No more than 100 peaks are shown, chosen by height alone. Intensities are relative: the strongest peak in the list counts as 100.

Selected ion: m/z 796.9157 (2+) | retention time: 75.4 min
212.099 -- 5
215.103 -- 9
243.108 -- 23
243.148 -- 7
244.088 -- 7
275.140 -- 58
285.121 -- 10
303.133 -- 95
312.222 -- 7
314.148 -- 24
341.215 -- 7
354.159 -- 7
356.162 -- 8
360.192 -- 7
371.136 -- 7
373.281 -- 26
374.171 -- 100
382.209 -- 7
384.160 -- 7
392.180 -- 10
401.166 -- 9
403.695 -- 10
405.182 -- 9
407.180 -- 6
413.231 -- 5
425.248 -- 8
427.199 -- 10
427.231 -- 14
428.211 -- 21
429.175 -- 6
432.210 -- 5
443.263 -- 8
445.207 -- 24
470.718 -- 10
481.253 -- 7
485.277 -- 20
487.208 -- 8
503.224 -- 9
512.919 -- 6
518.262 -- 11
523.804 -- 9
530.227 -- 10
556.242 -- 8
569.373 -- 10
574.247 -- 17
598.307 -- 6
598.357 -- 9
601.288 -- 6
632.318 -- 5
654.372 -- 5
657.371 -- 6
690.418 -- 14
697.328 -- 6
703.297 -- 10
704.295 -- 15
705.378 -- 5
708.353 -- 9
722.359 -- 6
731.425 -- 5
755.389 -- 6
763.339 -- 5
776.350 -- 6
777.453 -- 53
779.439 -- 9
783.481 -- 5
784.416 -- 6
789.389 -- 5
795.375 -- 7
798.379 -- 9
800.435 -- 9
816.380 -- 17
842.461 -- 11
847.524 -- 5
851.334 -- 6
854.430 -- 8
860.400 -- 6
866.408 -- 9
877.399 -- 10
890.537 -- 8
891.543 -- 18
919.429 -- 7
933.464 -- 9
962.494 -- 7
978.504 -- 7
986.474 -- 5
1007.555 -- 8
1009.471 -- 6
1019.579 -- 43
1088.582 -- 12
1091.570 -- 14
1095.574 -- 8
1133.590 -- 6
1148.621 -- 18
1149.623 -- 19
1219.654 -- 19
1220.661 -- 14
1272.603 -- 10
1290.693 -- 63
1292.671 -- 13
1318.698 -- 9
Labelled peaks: 373.281 y3, 690.418 y6, 777.453 y7, 890.537 y8, 1019.579 y9, 1148.621 y10, 1219.654 y11, 1290.693 y12, 303.133 b2, 374.171 b3, 445.207 b4, 574.247 b5, 703.297 b6, 816.380 b7, 285.121 b2-H2O, 356.162 b3-H2O, 427.199 b4-H2O, 556.242 b5-H2O, 275.140 a2, 401.166 int AAEE, 405.182 int SSMV, 1149.623 y10 13C, 1220.661 y11 13C
Interpretation: [Delta:H(2)C(2)]-EFAAEEISSMVLIK (0.85)
PTMs: an acetaldehyde adduct on the N-terminus
Matched intensity: 50%
Bonds covered: 8 of 13
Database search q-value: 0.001
Neutral mass: 1591.817 Da
Order taken from the database: E1-F2, S9-V11, L12-K14

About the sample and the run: Source species: Arabidopsis thaliana. Sample details: extract: IgG bead affinity purification, in-gel tryptic digest. The protease here was trypsin. The instrument in this experiment was maXis.